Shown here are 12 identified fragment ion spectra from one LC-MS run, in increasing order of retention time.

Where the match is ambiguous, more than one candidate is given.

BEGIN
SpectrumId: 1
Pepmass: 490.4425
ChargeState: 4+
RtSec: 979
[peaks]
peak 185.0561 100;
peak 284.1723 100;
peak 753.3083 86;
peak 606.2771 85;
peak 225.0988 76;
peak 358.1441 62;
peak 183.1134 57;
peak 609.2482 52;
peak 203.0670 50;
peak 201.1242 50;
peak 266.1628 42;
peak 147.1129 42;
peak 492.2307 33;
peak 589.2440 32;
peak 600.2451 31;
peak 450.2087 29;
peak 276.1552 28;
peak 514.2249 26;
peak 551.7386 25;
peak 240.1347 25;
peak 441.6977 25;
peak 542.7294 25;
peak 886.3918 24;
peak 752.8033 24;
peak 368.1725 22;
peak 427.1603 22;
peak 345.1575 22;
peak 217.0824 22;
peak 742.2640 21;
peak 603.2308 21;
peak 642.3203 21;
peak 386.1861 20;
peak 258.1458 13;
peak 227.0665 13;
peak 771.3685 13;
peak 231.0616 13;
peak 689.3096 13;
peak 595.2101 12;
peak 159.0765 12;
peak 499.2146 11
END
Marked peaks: 147.1129 y1+ | 203.0670 a2+ | 231.0616 b2+ | 266.1628 y2-H2O+ | 284.1723 y2+ | 386.1861 y6++ | 427.1603 internal DSHS | 499.2146 y8-H2O++ | 514.2249 y4+ | 542.7294 y9-H2O++ | 551.7386 y9++ | 595.2101 b6-H2O+ | 600.2451 y10-H2O++ | 609.2482 y10++ | 642.3203 y5+ | 742.2640 b7+ | 752.8033 y13++ | 771.3685 y6+ | 886.3918 y7+
Proposed peptide: DDSHSAEDSEDEKDDHK
Match confidence: 0.99

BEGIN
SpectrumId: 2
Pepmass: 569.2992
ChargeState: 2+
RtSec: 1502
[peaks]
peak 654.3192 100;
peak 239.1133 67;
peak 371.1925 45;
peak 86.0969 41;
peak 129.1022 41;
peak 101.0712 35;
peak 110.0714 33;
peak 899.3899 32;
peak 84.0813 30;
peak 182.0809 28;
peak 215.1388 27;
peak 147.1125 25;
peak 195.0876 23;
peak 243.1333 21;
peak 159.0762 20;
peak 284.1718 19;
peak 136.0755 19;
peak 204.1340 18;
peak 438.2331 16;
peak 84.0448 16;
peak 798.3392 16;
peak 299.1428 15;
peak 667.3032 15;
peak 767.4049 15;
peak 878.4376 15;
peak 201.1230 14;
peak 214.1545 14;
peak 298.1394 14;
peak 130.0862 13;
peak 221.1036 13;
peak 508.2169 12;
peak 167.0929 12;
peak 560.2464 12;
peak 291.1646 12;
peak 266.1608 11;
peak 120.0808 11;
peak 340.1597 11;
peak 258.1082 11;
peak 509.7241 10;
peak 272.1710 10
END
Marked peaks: 84.0448 immonium E-H2O | 84.0813 immonium K-NH3 | 86.0969 immonium L/I | 101.0712 immonium Q | 110.0714 immonium H | 129.1022 y1-H2O+ | 130.0862 y1-NH3+ | 147.1125 y1+ | 215.1388 a2+ | 243.1333 b2+ | 266.1608 y2-H2O+ | 284.1718 y2+ | 371.1925 b3+ | 508.2169 internal PEGSH | 654.3192 y6+ | 878.4376 y8-NH3+
Proposed peptide: LEQIPEGSHK
Match confidence: 0.99

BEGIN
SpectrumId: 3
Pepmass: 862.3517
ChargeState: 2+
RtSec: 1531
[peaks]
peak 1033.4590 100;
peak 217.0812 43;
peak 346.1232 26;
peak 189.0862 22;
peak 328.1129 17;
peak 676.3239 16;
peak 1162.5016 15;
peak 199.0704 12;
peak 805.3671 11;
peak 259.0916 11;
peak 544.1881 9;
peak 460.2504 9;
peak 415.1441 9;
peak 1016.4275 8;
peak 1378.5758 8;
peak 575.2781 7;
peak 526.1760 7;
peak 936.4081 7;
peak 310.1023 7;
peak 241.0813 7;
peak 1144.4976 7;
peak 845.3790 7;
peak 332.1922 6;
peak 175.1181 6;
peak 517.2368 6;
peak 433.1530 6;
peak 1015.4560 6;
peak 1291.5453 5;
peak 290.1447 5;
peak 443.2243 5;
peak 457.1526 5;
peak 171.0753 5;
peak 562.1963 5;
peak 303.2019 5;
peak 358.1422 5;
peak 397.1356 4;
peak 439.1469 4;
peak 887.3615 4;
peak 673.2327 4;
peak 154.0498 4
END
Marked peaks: 189.0862 a2+ | 199.0704 b2-H2O+ | 217.0812 b2+ | 241.0813 internal EE-H2O | 259.0916 internal EE | 328.1129 b3-H2O+ | 332.1922 y3+ | 346.1232 b3+ | 358.1422 internal EPM | 415.1441 b4-H2O+ | 433.1530 b4+ | 443.2243 y4-NH3+ | 460.2504 y4+ | 517.2368 y9++ | 544.1881 b5-H2O+ | 562.1963 b5+ | 575.2781 y5+ | 673.2327 b6-H2O+ | 676.3239 y6+ | 805.3671 y7+ | 936.4081 y8+ | 1015.4560 y9-H2O+ | 1016.4275 y9-NH3+ | 1033.4590 y9+ | 1144.4976 y10-H2O+ | 1162.5016 y10+ | 1291.5453 y11+ | 1378.5758 y12+
Proposed peptide: SEESEEPMETDQNAK
Match confidence: 0.99

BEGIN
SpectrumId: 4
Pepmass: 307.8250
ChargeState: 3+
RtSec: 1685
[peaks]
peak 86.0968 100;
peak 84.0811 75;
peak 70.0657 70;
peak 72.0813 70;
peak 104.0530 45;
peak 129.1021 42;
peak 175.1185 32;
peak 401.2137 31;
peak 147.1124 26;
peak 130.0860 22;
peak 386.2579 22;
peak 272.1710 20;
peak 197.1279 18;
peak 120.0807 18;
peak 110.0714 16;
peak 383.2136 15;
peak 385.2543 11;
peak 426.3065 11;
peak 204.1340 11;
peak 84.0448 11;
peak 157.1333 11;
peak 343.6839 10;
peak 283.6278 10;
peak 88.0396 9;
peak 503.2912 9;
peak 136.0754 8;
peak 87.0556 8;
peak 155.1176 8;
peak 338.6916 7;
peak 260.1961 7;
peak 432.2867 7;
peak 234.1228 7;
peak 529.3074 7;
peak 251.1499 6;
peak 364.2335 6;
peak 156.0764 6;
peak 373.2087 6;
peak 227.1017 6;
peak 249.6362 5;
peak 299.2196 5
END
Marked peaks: 70.0657 immonium P | 84.0448 immonium E-H2O | 84.0811 immonium K-NH3 | 87.0556 immonium N | 104.0530 immonium M | 120.0807 immonium F | 129.1021 y1-H2O+ | 130.0860 y1-NH3+ | 147.1124 y1+ | 338.6916 y5++ | 373.2087 y3+ | 529.3074 y4+
Proposed peptide: MNFRPEK
Match confidence: 0.99

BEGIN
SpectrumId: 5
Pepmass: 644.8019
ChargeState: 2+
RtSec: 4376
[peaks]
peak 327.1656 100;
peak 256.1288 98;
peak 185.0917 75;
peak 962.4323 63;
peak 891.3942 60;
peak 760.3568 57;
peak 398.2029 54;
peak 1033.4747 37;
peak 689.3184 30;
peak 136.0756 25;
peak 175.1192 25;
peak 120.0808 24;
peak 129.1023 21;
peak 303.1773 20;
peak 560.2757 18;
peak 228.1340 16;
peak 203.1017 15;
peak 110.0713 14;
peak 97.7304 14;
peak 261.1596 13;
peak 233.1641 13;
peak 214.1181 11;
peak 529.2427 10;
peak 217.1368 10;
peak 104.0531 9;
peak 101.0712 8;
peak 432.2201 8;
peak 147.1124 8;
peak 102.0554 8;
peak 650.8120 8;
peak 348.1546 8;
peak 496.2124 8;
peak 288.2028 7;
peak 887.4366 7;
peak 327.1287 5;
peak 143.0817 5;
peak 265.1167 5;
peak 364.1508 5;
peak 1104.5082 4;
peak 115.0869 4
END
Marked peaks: 101.0712 immonium Q | 102.0554 immonium E | 104.0531 immonium M | 115.0869 internal AA-CO | 143.0817 internal AA | 175.1192 y1+ | 185.0917 b2+ | 214.1181 internal AAA | 228.1340 a3+ | 256.1288 b3+ | 303.1773 y3+ | 327.1656 b4+ | 398.2029 b5+ | 432.2201 y4+ | 529.2427 b6+ | 560.2757 y5+ | 689.3184 y6+ | 760.3568 y7+ | 891.3942 y8+ | 962.4323 y9+ | 1033.4747 y10+ | 1104.5082 y11+
Proposed peptide: [Acetyl]-AAAAAMAEQEGAR
Match confidence: 0.99

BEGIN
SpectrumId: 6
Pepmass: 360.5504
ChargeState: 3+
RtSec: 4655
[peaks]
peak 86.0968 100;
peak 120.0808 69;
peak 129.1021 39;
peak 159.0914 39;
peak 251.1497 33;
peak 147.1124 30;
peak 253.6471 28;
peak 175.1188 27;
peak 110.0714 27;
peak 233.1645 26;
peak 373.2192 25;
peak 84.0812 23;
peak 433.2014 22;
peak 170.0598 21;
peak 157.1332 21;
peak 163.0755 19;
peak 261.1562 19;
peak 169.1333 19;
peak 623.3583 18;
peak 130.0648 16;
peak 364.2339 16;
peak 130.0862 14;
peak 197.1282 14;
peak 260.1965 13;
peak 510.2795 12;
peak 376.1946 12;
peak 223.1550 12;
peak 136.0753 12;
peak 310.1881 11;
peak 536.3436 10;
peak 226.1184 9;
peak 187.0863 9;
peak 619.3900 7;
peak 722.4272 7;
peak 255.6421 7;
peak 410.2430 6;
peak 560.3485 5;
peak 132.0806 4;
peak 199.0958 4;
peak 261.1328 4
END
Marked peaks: 86.0968 immonium L/I | 110.0714 immonium H | 120.0808 immonium F | 169.1333 internal PV-CO | 175.1188 y1+ | 197.1282 internal PV | 223.1550 internal LH-CO | 233.1645 a2+ | 251.1497 internal LH | 255.6421 y4++ | 261.1562 b2+ | 373.2192 y3+ | 410.2430 y7++ | 510.2795 y4+ | 623.3583 y5+ | 722.4272 y6+
Proposed peptide: LFPVLHPTR
Match confidence: 0.99

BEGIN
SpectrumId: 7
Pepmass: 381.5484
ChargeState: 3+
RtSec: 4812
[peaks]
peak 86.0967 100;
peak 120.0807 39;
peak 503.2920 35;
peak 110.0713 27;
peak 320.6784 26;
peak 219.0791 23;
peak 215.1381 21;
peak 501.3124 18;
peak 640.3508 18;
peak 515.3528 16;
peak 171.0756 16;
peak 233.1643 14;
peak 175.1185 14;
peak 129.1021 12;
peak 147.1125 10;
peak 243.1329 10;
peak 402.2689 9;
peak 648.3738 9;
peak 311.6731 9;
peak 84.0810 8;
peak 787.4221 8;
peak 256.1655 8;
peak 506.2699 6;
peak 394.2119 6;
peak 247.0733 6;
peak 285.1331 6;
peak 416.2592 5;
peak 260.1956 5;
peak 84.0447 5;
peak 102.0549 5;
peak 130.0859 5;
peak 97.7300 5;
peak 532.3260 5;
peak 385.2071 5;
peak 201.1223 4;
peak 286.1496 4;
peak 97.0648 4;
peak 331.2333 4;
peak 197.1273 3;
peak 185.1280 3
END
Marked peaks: 84.0447 immonium E-H2O | 86.0967 immonium L/I | 102.0549 immonium E | 110.0713 immonium H | 120.0807 immonium F | 175.1185 y1+ | 201.1223 internal SI | 215.1381 a2+ | 243.1329 b2+ | 285.1331 internal FH | 286.1496 y2-NH3+ | 311.6731 b5-H2O++ | 320.6784 b5++ | 385.2071 y6-H2O++ | 394.2119 y6++ | 416.2592 y3+ | 503.2920 b4+ | 506.2699 y8-H2O++ | 640.3508 b5+ | 787.4221 y6+
Proposed peptide: LELFHSIQR
Match confidence: 0.99

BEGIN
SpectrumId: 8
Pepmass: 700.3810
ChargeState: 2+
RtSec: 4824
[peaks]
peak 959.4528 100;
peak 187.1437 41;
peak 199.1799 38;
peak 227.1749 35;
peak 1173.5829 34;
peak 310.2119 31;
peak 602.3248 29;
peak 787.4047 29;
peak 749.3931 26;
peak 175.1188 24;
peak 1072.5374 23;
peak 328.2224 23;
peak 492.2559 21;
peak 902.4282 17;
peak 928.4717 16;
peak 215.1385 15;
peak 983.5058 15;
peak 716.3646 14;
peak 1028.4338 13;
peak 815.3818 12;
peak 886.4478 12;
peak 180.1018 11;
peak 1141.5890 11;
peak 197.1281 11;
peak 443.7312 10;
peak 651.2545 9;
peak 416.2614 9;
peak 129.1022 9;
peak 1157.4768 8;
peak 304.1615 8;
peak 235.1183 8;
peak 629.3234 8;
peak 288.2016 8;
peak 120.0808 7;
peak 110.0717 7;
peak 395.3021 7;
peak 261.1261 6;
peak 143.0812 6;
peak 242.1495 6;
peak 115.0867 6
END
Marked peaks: 175.1188 y1+ | 187.1437 internal LT-CO | 197.1281 internal LT-H2O | 199.1799 a2+ | 215.1385 internal LT | 227.1749 b2+ | 242.1495 internal IQ | 310.2119 b3-H2O+ | 328.2224 b3+ | 416.2614 y3+ | 602.3248 y5+ | 716.3646 y6+ | 787.4047 y7+ | 902.4282 y8+ | 959.4528 y9+ | 1072.5374 y10+ | 1173.5829 y11+
Proposed peptide: LLTIGDANGEIQR
Match confidence: 0.99

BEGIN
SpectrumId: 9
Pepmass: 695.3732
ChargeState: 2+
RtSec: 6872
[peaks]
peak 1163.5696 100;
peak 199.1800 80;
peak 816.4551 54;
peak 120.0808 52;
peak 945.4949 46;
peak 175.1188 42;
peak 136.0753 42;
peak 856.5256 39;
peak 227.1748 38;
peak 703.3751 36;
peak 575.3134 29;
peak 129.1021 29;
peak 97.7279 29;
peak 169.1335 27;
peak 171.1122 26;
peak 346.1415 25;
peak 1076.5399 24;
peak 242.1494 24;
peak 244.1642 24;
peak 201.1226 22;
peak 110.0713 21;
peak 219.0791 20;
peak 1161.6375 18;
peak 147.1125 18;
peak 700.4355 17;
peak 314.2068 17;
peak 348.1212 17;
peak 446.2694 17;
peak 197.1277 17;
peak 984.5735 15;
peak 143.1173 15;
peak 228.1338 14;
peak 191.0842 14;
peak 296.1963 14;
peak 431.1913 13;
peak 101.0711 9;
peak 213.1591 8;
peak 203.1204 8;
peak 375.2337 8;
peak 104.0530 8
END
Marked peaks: 101.0711 immonium Q | 104.0530 immonium M | 175.1188 y1+ | 191.0842 internal SM-CO | 199.1800 a2+ | 201.1226 internal LS | 219.0791 internal SM | 227.1748 b2+ | 242.1494 internal LQ | 296.1963 b3-H2O+ | 314.2068 b3+ | 348.1212 internal SME | 375.2337 y3+ | 446.2694 y4+ | 575.3134 y5+ | 703.3751 y6+ | 816.4551 y7+ | 945.4949 y8+ | 1076.5399 y9+ | 1163.5696 y10+
Proposed peptide: LLSMELQEALSR
Match confidence: 0.99

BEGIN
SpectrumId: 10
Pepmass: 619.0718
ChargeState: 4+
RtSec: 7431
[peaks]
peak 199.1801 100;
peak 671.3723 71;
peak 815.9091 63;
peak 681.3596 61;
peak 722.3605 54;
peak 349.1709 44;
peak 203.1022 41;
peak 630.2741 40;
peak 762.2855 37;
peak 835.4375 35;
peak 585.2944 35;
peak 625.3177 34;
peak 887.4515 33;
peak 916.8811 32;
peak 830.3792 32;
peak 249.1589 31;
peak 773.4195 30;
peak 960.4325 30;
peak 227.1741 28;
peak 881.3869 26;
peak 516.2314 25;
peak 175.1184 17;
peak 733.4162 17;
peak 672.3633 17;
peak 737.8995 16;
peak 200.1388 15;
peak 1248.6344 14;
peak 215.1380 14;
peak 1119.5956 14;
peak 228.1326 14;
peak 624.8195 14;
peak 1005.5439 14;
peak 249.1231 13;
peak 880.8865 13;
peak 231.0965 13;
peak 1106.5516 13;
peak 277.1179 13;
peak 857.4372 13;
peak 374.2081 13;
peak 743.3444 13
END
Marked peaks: 199.1801 internal LL-CO | 200.1388 internal NL-CO | 203.1022 a2+ | 227.1741 internal LL | 228.1326 internal NL | 231.0965 b2+ | 349.1709 y3+ | 516.2314 b5+ | 585.2944 y5+ | 624.8195 y11++ | 630.2741 b6+ | 672.3633 y12-H2O++ | 681.3596 y12++ | 722.3605 y6+ | 737.8995 y13++ | 743.3444 b7+ | 773.4195 y14++ | 835.4375 y7+ | 857.4372 y16-NH3++ | 1005.5439 y9+ | 1106.5516 b21++ | 1119.5956 y10+ | 1248.6344 y11+
Proposed peptide: TEEGVNLGQALLENGIIHHVSDK
Match confidence: 0.99

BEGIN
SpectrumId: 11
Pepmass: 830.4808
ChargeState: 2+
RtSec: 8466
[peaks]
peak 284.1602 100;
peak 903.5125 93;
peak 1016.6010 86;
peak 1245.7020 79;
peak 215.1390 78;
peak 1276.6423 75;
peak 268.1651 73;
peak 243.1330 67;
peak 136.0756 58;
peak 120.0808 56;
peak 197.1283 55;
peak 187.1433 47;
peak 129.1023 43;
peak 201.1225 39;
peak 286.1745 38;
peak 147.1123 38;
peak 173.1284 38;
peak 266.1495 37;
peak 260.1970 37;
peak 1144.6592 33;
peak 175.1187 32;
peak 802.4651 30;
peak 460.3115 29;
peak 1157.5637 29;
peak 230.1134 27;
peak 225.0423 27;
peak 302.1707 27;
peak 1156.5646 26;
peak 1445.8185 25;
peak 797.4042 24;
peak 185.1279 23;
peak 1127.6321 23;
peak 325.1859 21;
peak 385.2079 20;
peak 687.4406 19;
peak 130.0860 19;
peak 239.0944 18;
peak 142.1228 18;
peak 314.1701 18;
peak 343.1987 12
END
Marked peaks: 129.1023 y1-H2O+ | 130.0860 y1-NH3+ | 147.1123 y1+ | 173.1284 internal SL-CO | 187.1433 a2+ | 197.1283 b2-H2O+ | 201.1225 internal SL | 215.1390 b2+ | 230.1134 internal TQ | 260.1970 y2+ | 284.1602 b3-H2O+ | 302.1707 b3+ | 325.1859 internal LTQ-H2O | 343.1987 internal LTQ | 460.3115 y4+ | 687.4406 y6+ | 802.4651 y7+ | 903.5125 y8+ | 1016.6010 y9+ | 1127.6321 y10-NH3+ | 1144.6592 y10+ | 1245.7020 y11+ | 1445.8185 y13+
Proposed peptide: ITSLTQLTDNLTVLK
Match confidence: 0.99

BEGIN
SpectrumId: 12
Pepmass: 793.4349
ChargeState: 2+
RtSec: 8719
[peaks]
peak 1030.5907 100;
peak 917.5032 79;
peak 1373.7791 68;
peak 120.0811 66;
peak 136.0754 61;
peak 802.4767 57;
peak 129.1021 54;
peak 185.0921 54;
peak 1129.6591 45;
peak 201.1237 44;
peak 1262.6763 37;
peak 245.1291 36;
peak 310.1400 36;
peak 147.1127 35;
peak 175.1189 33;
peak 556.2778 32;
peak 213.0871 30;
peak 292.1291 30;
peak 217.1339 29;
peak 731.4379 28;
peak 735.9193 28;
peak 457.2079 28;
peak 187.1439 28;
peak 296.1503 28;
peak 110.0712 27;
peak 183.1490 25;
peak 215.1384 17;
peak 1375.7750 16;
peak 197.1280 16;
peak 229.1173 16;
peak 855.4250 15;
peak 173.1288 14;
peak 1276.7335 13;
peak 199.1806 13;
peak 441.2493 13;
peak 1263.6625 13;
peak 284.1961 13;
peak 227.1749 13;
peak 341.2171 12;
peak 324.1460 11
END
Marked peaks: 120.0811 immonium F | 173.1288 internal SL-CO | 175.1189 y1+ | 185.0921 a2+ | 201.1237 internal SL | 213.0871 b2+ | 217.1339 internal PF-CO | 229.1173 internal LD | 245.1291 internal PF | 292.1291 b3-H2O+ | 310.1400 b3+ | 441.2493 internal PPFV | 457.2079 b4+ | 556.2778 b5+ | 731.4379 y7+ | 735.9193 y14++ | 802.4767 y8+ | 855.4250 b8+ | 917.5032 y9+ | 1030.5907 y10+ | 1129.6591 y11+ | 1276.7335 y12+ | 1373.7791 y13+
Proposed peptide: DPPFVLDASLGVISR
Match confidence: 0.99

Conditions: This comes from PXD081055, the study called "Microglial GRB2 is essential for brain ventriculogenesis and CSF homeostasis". The sample is from Mus musculus. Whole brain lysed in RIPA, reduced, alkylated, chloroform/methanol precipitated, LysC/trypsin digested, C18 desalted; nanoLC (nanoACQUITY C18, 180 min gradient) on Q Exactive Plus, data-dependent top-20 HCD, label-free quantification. Sample conditions: material: whole brain; genotype: microglia-specific Grb2 knockout (Cx3cr1-Cre Grb2 fl/fl); health: hydrocephalus. For digestion, trypsin was used. Mass spectrometer: Q Exactive Plus. Fragmentation method: HCD.